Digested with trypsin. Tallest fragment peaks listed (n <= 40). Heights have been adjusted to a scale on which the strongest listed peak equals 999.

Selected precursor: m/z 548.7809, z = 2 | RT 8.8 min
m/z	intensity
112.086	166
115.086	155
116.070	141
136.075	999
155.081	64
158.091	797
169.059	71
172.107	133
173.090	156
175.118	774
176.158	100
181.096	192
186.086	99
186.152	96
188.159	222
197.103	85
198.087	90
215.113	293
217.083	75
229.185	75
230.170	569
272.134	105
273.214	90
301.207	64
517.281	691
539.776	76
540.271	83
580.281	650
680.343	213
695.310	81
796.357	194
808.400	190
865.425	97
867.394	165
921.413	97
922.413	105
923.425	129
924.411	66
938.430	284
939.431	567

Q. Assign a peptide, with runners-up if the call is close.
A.
  [+229.1629]-ATDYQGGR | very high, 99%

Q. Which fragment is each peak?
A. 136.075 imm Y, 158.091 y1-NH3, 175.118 y1, 517.281 b3, 580.281 y5, 230.170 cleaved tag, 215.113 y2-NH3, 680.343 b4, 796.357 y7, 808.400 b5, 112.086 imm R-NH3, 272.134 y3-NH3, 186.086 int(QG), 865.425 b6, 273.214 a1, 540.271 precursor-NH3++, 695.310 y6, 539.776 precursor-H2O++, 217.083 int(TD), 301.207 b1

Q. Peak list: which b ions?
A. b1, b3, b4, b5 and b6.